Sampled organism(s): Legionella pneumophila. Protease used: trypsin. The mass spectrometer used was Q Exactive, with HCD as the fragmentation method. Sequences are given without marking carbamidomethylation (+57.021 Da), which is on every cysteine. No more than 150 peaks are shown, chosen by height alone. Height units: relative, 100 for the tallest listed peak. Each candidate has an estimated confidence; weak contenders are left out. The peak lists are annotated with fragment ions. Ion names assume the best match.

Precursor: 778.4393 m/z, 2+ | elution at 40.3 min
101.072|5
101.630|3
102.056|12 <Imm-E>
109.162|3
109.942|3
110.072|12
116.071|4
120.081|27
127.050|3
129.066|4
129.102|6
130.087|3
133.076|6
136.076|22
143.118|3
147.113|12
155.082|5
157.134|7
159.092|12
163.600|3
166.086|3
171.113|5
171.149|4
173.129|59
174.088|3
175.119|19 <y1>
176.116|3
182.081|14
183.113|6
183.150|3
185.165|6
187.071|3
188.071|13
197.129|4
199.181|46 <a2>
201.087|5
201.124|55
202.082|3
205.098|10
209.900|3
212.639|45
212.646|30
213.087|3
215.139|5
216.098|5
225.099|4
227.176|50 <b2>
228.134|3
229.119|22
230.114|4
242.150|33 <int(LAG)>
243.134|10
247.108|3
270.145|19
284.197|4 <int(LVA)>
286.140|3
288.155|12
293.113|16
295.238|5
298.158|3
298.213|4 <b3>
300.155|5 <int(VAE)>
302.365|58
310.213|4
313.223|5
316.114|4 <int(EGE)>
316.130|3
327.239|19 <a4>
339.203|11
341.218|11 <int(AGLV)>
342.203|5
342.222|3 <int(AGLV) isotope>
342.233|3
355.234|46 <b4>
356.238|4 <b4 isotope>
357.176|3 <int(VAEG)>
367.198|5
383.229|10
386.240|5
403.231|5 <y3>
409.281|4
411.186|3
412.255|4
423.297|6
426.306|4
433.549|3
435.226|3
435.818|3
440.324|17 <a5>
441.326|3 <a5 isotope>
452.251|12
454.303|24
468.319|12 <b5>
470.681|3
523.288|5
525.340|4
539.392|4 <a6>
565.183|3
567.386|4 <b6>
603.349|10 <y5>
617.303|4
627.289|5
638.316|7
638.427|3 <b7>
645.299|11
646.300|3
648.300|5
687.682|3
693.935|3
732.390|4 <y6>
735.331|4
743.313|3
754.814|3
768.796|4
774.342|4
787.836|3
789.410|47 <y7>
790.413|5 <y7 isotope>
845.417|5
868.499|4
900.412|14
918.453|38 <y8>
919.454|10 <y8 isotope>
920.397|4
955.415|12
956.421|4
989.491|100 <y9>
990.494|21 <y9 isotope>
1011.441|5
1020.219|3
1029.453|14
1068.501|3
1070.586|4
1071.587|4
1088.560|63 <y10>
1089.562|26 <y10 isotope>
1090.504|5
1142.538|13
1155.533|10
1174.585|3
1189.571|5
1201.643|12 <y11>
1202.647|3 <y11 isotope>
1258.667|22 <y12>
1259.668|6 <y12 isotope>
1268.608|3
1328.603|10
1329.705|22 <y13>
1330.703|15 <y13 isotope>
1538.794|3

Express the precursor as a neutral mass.
Subtract 1.00728 from the m/z and multiply the result by 2: 1554.864 Da.

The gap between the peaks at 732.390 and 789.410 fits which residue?
The spacing comes out at 57.020. That corresponds to glycine (G), residue mass 57.021.

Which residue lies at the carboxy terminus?
Arginine, R.

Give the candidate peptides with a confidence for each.
ILAGLVAEGETVVER
Reliability: 99%
Competing matches: none

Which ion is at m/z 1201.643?
Ion: y11. m/z: 1201.643. Corresponds to the last 11 residues (LVAEGETVVER), charge 1+.

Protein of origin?
UDP-N-acetylglucosamine 1-carboxyvinyltransferase (murA, Q5ZX85), residues 380 to 394.

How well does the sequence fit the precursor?
Calculated m/z: 778.4381; error: +1.5 ppm.

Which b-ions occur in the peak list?
b2, b3, b4, b5, b6 and b7.